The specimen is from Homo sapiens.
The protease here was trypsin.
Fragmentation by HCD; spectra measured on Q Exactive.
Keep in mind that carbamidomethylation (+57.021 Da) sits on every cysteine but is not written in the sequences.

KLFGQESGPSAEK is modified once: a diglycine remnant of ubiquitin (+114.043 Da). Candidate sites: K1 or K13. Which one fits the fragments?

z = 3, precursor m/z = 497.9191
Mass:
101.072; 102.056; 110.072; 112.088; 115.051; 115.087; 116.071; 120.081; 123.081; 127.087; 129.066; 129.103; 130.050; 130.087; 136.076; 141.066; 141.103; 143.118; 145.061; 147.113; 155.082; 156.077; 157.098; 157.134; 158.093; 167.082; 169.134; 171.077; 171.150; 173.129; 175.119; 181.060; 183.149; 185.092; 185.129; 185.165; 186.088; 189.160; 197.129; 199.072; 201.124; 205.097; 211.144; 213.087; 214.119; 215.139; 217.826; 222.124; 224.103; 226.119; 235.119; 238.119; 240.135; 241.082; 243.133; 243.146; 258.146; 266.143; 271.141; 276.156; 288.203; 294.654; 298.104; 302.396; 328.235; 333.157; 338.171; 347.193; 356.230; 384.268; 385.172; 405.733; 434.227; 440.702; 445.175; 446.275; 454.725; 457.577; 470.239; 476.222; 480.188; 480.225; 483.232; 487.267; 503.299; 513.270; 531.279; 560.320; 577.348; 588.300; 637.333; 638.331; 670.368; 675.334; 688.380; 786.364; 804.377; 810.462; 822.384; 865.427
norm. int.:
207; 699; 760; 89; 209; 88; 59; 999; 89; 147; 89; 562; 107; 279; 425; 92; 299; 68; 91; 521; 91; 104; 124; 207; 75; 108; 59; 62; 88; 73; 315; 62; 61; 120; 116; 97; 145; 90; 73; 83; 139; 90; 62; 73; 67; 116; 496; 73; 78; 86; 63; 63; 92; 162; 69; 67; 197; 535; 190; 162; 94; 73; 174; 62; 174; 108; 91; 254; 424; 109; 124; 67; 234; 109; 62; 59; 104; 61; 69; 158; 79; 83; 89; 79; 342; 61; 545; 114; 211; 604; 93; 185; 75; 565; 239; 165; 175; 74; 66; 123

The modification sits at K1, so the peptide is K(gg)LFGQESGPSAEK. Checked against y5 at 531.279, y6 at 588.300 and y7 at 675.334: K1 fits, no fit for K13.

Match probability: 0.99
What each peak is: 120.08 imm F; 102.06 imm E; 588.30 y6; 675.33 y7; 129.10 y1-18; 531.28 y5; 266.14 y5^2+; 147.11 y1; 356.23 b2; 503.30 b3; 130.09 y1-17; 347.19 y3; 688.38 b5; 434.23 y4; 101.07 imm Q; 258.15 y2-18; 804.38 y8; 328.24 a2; 786.36 y8-18; 276.16 y2; 385.17 internal PSAE; 560.32 b4; 333.16 internal FGQ; 338.17 y7^2+; 670.37 b5-18; 294.65 y6^2+; 243.15 b3-18^2+; 513.27 y5-18